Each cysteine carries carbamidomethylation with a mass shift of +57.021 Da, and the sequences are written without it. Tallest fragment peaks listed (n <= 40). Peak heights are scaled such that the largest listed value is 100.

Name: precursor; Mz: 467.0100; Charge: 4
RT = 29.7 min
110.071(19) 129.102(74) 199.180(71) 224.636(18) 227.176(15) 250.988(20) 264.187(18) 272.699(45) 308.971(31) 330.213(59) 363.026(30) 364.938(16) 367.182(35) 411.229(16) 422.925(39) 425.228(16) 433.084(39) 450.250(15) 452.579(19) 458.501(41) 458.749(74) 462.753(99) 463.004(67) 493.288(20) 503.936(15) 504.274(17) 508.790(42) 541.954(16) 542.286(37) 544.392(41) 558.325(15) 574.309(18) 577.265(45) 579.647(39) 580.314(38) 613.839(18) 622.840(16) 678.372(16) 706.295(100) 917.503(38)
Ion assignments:
ion	m/z
y4	544.39
y4^2	272.70
y5^2	330.21
y7	917.50
y8^2	508.79
y9^2	558.33
y10^2	622.84
y12^3	503.94
y13^3	541.95
y14^3	579.65
b4	493.29
b7^2	425.23
y1-H2O	129.10
y4-NH3^2	264.19
y7-H2O^2	450.25
y10-H2O^2	613.84
b6-NH3^2	367.18
precursor-NH3^4	462.75
imm H	110.07
precursor-NH3^4 M+1	463.00
y12^3 M+1	504.27
Best match: KLNHQEVVEEDKRLK
Assignment confidence: 99%
Formula: C80H137N25O26
Protein: Pre-mRNA-splicing factor SYF2 (SYF2, O95926)
Organism: Homo sapiens
Order not fixed by the main ion series: K12-K15

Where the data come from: Species: Homo sapiens. The proteins had been digested by trypsin. Fragmentation method: HCD.